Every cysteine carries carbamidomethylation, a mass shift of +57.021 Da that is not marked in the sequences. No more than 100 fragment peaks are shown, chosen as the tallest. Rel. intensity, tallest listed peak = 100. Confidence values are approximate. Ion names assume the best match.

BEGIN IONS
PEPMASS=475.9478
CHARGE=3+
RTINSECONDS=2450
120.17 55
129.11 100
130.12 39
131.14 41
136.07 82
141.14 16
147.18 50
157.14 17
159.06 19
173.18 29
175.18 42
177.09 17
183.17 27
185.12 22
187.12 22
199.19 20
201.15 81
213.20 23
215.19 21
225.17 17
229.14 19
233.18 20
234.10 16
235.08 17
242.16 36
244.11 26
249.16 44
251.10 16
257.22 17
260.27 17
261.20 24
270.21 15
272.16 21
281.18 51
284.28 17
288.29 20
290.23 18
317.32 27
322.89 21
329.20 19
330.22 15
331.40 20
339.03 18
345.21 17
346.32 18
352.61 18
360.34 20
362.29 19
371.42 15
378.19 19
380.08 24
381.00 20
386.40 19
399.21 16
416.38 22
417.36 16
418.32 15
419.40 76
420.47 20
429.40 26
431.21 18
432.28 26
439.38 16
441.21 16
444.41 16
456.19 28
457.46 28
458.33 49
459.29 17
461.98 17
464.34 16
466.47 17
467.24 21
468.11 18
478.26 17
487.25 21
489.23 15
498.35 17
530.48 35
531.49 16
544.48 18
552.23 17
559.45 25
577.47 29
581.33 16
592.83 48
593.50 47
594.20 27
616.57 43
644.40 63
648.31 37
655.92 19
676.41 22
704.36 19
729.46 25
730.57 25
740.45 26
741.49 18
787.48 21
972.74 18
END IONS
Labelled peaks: y1 +K = 147.18 | y2 +L = 260.27 | y3 +G = 317.32 | y4 +V = 416.38 | y6 +SL = 616.57 | y7 +I = 729.46 | y8++ +K = 429.40 | y9 +D = 972.74 | y10++ +D = 544.48 | y11++ +P = 592.83 | b2 +IQ = 242.16 | y1-H2O = 129.11
Proposed peptide: IQPDDKISLVGLK - 99%
Modifications: none; Formula: C64H112N16O20; Backbone bonds with an ion: 10 of 12; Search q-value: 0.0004; Source protein: Aconitate hydratase, mitochondrial (A0A913X5C2); Position in protein: 718-730; Precursor neutral mass: 1424.822 Da; Stretches of unproven order: I1-Q2, S8-L9

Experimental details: Source organism: Exaiptasia diaphana. Proteolysis: trypsin. MS2 spectra: HCD, acquired on Orbitrap Fusion Lumos. Fragment masses are of low resolution, good to about 0.5 m/z.